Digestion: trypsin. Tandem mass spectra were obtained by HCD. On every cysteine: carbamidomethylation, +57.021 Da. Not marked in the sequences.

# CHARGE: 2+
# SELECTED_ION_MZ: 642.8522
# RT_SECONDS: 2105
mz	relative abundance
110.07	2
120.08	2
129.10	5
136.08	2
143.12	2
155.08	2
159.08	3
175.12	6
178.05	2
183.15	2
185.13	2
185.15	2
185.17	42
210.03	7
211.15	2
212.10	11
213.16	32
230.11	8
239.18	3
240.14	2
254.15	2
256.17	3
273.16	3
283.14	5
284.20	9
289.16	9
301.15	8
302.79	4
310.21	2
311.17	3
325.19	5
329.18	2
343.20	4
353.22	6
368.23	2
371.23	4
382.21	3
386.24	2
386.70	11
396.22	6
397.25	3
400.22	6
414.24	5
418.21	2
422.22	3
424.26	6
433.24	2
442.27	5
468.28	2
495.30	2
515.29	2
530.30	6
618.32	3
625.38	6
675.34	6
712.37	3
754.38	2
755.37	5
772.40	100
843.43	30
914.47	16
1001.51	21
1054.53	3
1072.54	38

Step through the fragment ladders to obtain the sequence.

The precursor sits at m/z 642.8522 with charge 2+, so the neutral mass is 1283.690 Da.

With water plus a proton (19.018) as the starting point, the y ladder from the C-terminus reads:
y1 175.12: +156.10 = R
y? 289.16: +114.04 = maybe N, or G + G
y? 418.21: +129.05 = E
y? 618.32: +200.11 = perhaps L/I + S, or T + V (order unknown)
y? 675.34: +57.02 = G
y? 772.40: +97.06 = P
y? 843.43: +71.03 = A
y? 914.47: +71.04 = A
y? 1001.51: +87.04 = S
y? 1072.54: +71.03 = A
Last y -> MH+ (whole peptide): 212.16 = perhaps L/I + V (order unknown)

b series, read from the N-terminus, starting from a proton (1.007):
b2 213.16: +212.15 = perhaps L/I + V (order unknown)
b3 284.20: +71.04 = A
b4 371.23: +87.03 = S
b5 442.27: +71.04 = A

Result: [212.15]ASAAPG[200.11]E[114.04]R, incomplete where a mass is shown.

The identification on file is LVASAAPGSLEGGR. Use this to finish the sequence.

212.15 = LV (calculated 212.152)
200.11 = SL (calculated 200.116)
114.04 = GG (calculated 114.043)
Peptide mass: 1283.683 Da (calculated).

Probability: 99%
Ions assigned:
internal PG 155.08
internal AS 159.08
y1 175.12
a2 185.17
internal ASA-H2O 212.10
b2 213.16
internal ASA 230.11
internal AAP 240.14
b3 284.20
y3 289.16
internal ASAA 301.15
internal VASA 329.18
b4-H2O 353.22
b4 371.23
y8 2+ 386.70
y4 418.21
y9 2+ 422.22
b5-H2O 424.26
b5 442.27
b6-H2O 495.30
y6 618.32
y7 675.34
y8-NH3 755.37
y8 772.40
y9 843.43
y10 914.47
y11 1001.51
y12-H2O 1054.53
y12 1072.54